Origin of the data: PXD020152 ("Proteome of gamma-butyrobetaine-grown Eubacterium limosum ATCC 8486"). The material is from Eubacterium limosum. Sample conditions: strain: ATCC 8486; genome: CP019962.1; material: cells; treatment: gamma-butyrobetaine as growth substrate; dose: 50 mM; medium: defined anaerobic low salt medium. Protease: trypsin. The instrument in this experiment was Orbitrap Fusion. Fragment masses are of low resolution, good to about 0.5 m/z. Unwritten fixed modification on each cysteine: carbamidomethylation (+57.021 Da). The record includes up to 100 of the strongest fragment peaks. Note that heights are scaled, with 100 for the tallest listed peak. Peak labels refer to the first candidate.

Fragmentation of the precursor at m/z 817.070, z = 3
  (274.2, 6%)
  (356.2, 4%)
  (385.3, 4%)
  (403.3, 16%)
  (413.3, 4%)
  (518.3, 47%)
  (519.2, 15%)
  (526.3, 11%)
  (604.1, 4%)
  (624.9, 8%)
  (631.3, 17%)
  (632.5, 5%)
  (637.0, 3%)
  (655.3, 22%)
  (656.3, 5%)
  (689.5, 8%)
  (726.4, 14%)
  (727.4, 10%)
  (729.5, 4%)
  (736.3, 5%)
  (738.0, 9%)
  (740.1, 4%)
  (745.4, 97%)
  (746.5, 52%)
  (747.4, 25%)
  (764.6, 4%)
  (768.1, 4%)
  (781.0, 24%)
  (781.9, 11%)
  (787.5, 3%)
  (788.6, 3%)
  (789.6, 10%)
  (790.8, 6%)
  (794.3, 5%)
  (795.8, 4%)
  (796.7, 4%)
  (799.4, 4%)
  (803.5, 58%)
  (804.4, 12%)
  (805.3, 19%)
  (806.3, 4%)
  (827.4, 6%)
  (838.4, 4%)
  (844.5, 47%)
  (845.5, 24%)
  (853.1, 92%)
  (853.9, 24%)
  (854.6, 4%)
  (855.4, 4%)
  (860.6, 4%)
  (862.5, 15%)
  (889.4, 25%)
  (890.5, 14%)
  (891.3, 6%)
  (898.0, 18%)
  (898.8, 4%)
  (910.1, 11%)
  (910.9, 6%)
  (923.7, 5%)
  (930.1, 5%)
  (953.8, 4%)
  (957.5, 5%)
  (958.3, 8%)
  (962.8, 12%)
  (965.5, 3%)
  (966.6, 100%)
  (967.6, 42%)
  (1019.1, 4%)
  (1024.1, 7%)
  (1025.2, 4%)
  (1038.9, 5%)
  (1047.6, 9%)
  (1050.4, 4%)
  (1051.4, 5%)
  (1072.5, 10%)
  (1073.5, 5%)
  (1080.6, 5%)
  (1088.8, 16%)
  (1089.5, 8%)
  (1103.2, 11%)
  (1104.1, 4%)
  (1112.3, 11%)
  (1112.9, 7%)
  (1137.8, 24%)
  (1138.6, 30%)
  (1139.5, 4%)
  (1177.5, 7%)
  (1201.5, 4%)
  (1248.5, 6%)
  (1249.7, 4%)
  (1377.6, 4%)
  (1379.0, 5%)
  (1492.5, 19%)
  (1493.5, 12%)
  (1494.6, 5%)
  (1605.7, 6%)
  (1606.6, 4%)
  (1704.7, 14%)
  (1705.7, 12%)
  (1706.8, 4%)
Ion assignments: y2 274.2, b3 356.2, y3 403.3, b4 413.3, y4 518.3, y4 isotope 519.2, b5 526.3, b11++ 624.9, y5 631.3, y5 isotope 632.5, y11++ 637.0, b6 655.3, b6 isotope 656.3, b12++ 689.5, b7 726.4, b13-H2O++ 738.0, y6 745.4, y6 isotope 746.5, y13++ 781.0, b14-H2O++ 794.3, b14++ 803.5, y7 844.5, y7 isotope 845.5, b15++ 853.1, y14++ 862.5, b8 889.4, b8 isotope 890.5, y15++ 898.0, b16++ 910.1, y16++ 962.8, b17++ 966.6, y17++ 1019.1, b18++ 1024.1, y18++ 1047.6, y9 1072.5, y9 isotope 1073.5, b19++ 1088.8, y19-H2O++ 1103.2, y19++ 1112.3, b10 1177.5, b11 1248.5, b11 isotope 1249.7, b12 1377.6, b13 1492.5, b13 isotope 1493.5, b14 1605.7, b14 isotope 1606.6, b15 1704.7, b15 isotope 1705.7
Potential peptides:
1) IIEGLEAYCQAEDLVNIDEVR [99%]
PTMs: only the fixed ones
Formula: C105H169N27O38S
Calculated mass: 2448.1843 Da
Share of listed intensity explained: 71%
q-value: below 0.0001
Source protein: Dihydroorotate dehydrogenase (pyrD, A0AAC9QSY9)
Residues: 278-298
Taxon: Eubacterium limosum
Neutral mass: 2448.188 Da
Order taken from the database: C9-Q10, V20-R21